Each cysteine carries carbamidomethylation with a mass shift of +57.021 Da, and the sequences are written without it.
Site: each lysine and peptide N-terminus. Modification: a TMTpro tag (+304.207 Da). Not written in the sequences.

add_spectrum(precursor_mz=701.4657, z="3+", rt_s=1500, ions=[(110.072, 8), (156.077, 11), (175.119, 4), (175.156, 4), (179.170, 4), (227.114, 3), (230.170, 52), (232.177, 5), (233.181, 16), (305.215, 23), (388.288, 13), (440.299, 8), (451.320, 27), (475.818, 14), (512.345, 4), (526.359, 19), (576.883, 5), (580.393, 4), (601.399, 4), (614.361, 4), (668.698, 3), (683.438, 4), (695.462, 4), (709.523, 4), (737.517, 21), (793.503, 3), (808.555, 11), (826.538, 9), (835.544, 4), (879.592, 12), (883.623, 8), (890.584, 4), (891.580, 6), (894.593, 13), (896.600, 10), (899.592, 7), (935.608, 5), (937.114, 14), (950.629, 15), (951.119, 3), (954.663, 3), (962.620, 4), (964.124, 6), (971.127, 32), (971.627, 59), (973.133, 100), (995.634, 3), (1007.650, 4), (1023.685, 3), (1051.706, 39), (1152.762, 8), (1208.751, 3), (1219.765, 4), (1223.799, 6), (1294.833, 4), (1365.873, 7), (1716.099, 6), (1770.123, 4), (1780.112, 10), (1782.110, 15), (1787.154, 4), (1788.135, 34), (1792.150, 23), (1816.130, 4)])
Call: KAAATPAKK
Probability correct: 99%
PTMs: only the fixed ones; Elemental formula: C71[13C]28H172N16[15N]8O23; Share of listed intensity explained: 33%; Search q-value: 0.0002; From protein: Nucleolin (NCL, P19338); Location: 88-96; Taxon: Homo sapiens; Neutral mass: 2101.375 Da; Order not shown by the fragments: none
Ions assigned:
305.22 cleaved tag
440.30 b3^2
451.32 y1
475.82 b4^2
526.36 y4^2
576.88 y5^2
601.40 int(PAK)
683.44 y8^2
695.46 prec-H2O^3
709.52 a1
737.52 b1
808.56 b2
826.54 b8^2
879.59 b3
883.62 y2
950.63 b4
954.66 y3
1051.71 y4
1152.76 y5
1219.77 b7
1223.80 y6
1294.83 y7
1365.87 y8

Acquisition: Cells lysed in strong lysis buffer, trypsin digestion, TMT labelling, glycopeptide enrichment with phenylboronic acid beads (glyco proteome), off-line pre-fractionation, nano-LC-MS/MS on Orbitrap (Q Exactive Plus / Exploris 480). The sample: organism: Homo sapiens; influenza A virus; strain: A549; material: cells; fraction: F13. Enzymatic digestion was performed using trypsin. The spectra were recorded with HCD fragmentation.